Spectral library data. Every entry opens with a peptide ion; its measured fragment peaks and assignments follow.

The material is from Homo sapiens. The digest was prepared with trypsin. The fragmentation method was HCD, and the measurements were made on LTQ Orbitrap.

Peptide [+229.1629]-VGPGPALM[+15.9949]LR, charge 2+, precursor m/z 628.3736
110.071	44	?
112.087	5	immonium R-17
120.081	24	?
136.076	7	?
158.093	8	y1-17
173.150	4	?
175.119	29	y1
175.157	6	?
176.160	6	?
186.153	5	?
188.160	10	?
230.171	100	cleaved tag
248.181	37	?
271.177	5	y2-17
274.188	6	?
288.204	5	y2
301.244	36	a1
319.198	7	?
329.239	26	b1
376.277	15	?
386.260	14	b2
444.266	7	?
493.279	4	?
540.335	23	b4
561.336	22	?
575.352	4	?
596.375	80	parent-64^2
680.430	8	a6
702.394	4	?
708.426	23	b6
793.515	6	a7
806.489	13	y8-64
821.511	11	b7
846.485	5	?
863.511	35	y9-64
904.548	7	b8-64
908.482	5	?
962.581	9	?
1033.616	13	?
1034.618	31	?
Assignment confidence: 0.99

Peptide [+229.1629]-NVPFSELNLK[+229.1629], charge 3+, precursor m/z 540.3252
110.072	5	?
120.081	7	immonium F
183.113	3	?
189.087	4	int SE-28
197.129	3	int VP
199.071	6	int SE-18
200.140	4	int LN-28
215.139	2	?
217.082	5	int SE
217.134	4	?
228.135	3	int LN
230.171	27	cleaved tag
248.181	4	?
270.671	9	?
314.151	10	int PFS-18
316.218	4	a1
332.161	2	int PFS
344.214	37	b1
375.273	3	?
376.276	54	y1
415.287	27	a2
442.280	5	?
443.282	100	b2
473.330	2	?
489.360	27	y2
499.346	2	?
586.377	13	y3-17
603.403	32	y3
614.371	5	?
659.408	7	a4
674.355	2	?
687.403	19	b4
699.459	5	y4-17
716.484	5	y4
746.440	4	a5
756.425	15	b5-18
774.434	13	b5
875.484	6	a6
885.469	2	b6-18
903.479	19	b6
Assignment confidence: 0.99

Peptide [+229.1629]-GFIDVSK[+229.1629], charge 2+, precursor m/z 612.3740
110.071	7	?
120.081	11	immonium F
136.076	4	?
173.071	7	?
173.150	5	?
175.119	4	?
175.156	6	?
186.153	6	?
188.160	9	?
230.171	100	cleaved tag
248.181	5	?
259.197	7	a1
287.192	26	b1
376.276	34	y1
406.266	24	a2
430.287	9	?
434.261	35	b2
463.308	29	y2
473.330	10	?
519.351	10	a3
543.371	14	?
547.345	13	b3
557.325	4	?
562.377	35	y3
617.384	5	?
656.455	6	?
662.372	86	b4
677.403	20	y4
733.445	5	a5
761.441	16	b5
785.499	5	?
790.489	10	y5
848.473	8	b6
866.484	8	?
994.579	10	?
1049.597	5	?
1065.613	13	?
1066.615	30	?
1067.617	34	?
1068.623	36	?
Assignment confidence: 0.99

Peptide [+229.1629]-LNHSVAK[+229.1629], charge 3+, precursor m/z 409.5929
110.071	100	immonium H
159.113	10	?
173.150	2	?
175.119	10	?
175.156	2	?
230.170	34	cleaved tag
235.119	3	?
244.112	6	?
248.181	3	?
267.156	3	?
275.171	8	?
283.684	16	?
289.168	8	b3-17^2
297.682	14	b3^2
305.671	3	?
309.681	4	?
315.259	5	a1
318.195	4	?
327.200	5	?
332.193	11	b4-18^2
332.685	4	b4-17^2
339.234	5	?
341.198	5	b4^2
343.254	16	b1
359.216	5	?
360.281	2	?
367.229	11	?
376.276	21	y1
429.303	10	a2
447.313	43	y2
456.293	2	?
457.297	63	b2
477.324	9	?
546.382	14	y3
566.362	4	a3
577.330	2	b3-17
590.408	4	?
594.357	4	b3
633.414	9	y4
764.454	2	?
Assignment confidence: 0.99

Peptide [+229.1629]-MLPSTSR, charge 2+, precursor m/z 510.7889
112.087	21	immonium R-17
115.086	12	?
116.071	19	?
158.092	33	y1-17
167.081	8	int PS-18
175.119	71	y1
175.156	7	?
185.092	9	int PS
186.153	7	?
188.160	12	?
189.087	9	int ST
230.170	98	cleaved tag
245.124	16	y2-17
262.151	11	y2
268.130	14	int PST-18
286.139	7	int PST
333.216	30	a1
346.172	9	y3-17
361.210	89	b1
428.770	6	?
446.300	21	a2
474.295	100	b2
478.322	8	?
487.251	12	?
501.783	7	parent-18^2
530.257	31	y5-17
547.284	53	y5
630.384	6	a4
640.369	15	b4-18
643.338	6	y6-17
658.378	20	b4
660.367	18	y6
731.432	10	a5
741.417	7	b5-18
759.427	10	b5
791.408	14	?
845.428	8	?
846.422	13	?
862.445	32	?
863.446	61	?
Assignment confidence: 0.99